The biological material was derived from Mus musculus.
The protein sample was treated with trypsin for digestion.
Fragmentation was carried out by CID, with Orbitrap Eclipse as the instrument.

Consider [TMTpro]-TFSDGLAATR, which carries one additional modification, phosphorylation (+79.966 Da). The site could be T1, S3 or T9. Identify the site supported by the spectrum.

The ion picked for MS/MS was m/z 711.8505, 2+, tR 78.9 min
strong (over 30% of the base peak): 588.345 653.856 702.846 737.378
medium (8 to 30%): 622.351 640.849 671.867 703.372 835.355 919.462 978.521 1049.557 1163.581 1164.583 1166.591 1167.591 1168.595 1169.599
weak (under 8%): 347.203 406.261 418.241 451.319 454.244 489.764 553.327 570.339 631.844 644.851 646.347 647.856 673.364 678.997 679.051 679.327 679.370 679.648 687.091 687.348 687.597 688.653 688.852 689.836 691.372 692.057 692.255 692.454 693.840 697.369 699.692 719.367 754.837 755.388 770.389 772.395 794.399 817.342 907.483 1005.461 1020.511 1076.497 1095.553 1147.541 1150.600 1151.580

Assigned site S3: [TMTpro]-TFS[Phospho]DGLAATR. ion(s): b1+ at 406.261 and b2+ at 553.327 | fits: S3 | does not fit: T1. On the basis of y6+ at 588.345, y7+ at 703.372 and b4+ at 835.355, the site that fits is S3, not T9.

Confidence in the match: confident
Peak identities: {"588.35": "y6+", "737.38": "b4-H3PO4+", "702.85": "p-H2O++", "835.36": "b4+", "919.46": "y9-H3PO4+", "703.37": "y7+", "622.35": "b3-H3PO4+", "978.52": "b7-H3PO4+", "1049.56": "b8-H3PO4+", "907.48": "b6-H3PO4+", "406.26": "b1+", "1150.60": "b9-H3PO4+", "1005.46": "b6+", "418.24": "y4+", "1076.50": "b7+", "1147.54": "b8+", "794.40": "b5-H3PO4+", "772.40": "y8-H3PO4+", "553.33": "b2+", "347.20": "y3+", "817.34": "b4-H2O+", "570.34": "y6-H2O+"}